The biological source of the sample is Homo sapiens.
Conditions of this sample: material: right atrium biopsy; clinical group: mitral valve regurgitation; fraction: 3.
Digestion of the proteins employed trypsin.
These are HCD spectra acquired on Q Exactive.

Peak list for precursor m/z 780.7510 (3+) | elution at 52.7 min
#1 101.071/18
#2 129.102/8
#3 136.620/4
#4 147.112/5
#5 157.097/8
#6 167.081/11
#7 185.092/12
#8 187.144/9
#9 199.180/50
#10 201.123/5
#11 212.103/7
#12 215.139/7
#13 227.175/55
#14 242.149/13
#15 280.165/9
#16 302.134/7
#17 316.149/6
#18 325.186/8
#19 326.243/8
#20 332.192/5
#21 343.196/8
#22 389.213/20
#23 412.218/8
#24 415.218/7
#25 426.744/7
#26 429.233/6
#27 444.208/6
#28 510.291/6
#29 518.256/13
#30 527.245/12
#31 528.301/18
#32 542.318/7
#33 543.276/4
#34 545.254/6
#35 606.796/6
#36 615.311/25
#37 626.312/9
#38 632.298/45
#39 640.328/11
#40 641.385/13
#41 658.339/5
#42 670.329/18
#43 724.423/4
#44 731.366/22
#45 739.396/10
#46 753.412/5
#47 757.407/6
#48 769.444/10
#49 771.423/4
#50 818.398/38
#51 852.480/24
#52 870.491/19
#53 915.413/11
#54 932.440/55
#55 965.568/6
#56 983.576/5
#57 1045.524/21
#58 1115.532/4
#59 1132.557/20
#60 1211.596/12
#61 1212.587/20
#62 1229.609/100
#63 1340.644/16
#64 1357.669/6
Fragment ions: y1+ at 147.112, y3+ at 332.192, y4+ at 389.213, y5+ at 518.256, y6+ at 632.298, y7+ at 731.366, y8+ at 818.398, y9+ at 932.440, y10+ at 1045.524, y11+ at 1132.557, y12+ at 1229.609, y12++ at 615.311, y13+ at 1357.669, b2+ at 227.175, b3+ at 326.243, b5+ at 528.301, b6+ at 641.385, b7+ at 769.444, b8+ at 870.491, b9+ at 983.576, y1-H2O+ at 129.102, y9-NH3+ at 915.413, y11-NH3+ at 1115.532, y12-H2O+ at 1211.596, y12-NH3+ at 1212.587, y12-NH3++ at 606.796, y13-NH3+ at 1340.644, y13-H2O++ at 670.329, b5-H2O+ at 510.291, b8-H2O+ at 852.480, b9-H2O+ at 965.568, a2+ at 199.180, int. PS-CO at 157.097, int. PS-H2O at 167.081, int. PS at 185.092, int. TI-CO at 187.144, int. SL at 201.123, int. TI at 215.139, int. IQ at 242.149, int. VSD at 302.134, int. SDI at 316.149, int. IQT-H2O at 325.186, int. IQT at 343.196, int. PSLN at 412.218, int. LVSD at 415.218, int. SDIQ at 444.208, imm Q at 101.071
Putative IDs:
1) LLVSDIQTIQPSLNSVNEGGQK	99%
Elemental formula: C100H170N28O36
Theoretical neutral mass: 2339.2333 Da
Bonds covered: 18 of 21
Source protein: Dystrophin (DMD, P11532)
Measured neutral mass: 2339.231 Da